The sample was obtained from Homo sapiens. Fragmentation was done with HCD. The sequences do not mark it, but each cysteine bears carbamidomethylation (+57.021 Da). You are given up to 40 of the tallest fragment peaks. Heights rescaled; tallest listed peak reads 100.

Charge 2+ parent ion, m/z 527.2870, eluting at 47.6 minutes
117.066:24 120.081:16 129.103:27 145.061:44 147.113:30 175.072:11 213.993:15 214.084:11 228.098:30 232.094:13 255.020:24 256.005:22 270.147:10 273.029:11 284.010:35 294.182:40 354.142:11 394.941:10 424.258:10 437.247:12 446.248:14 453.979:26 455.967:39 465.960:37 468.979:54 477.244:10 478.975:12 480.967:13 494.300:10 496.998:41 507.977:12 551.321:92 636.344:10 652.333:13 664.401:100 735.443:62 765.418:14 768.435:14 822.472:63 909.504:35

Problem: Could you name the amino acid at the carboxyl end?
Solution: Lysine, i.e. K.

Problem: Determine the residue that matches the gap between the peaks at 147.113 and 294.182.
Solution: The step is 147.069; phenylalanine (F) has residue mass 147.068 and matches it.

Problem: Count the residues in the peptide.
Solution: It contains 11 residues.

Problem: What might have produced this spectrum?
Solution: SGSSALGSLFK
Match confidence: firm, 99%

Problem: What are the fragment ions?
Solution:
117.07: a2
120.08: imm. F
129.10: y1-H2O
145.06: b2
147.11: y1
175.07: int. SS
214.08: b3-H2O
232.09: b3
294.18: y2
446.25: y9-H2O^2
494.30: y4
551.32: y5
664.40: y6
735.44: y7
822.47: y8
909.50: y9

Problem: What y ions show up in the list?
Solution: y1, y2, y4, y5, y6, y7, y8 and y9.

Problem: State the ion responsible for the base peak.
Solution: It is y6 at m/z 664.401: the last 6 residues (LGSLFK), charge 1+.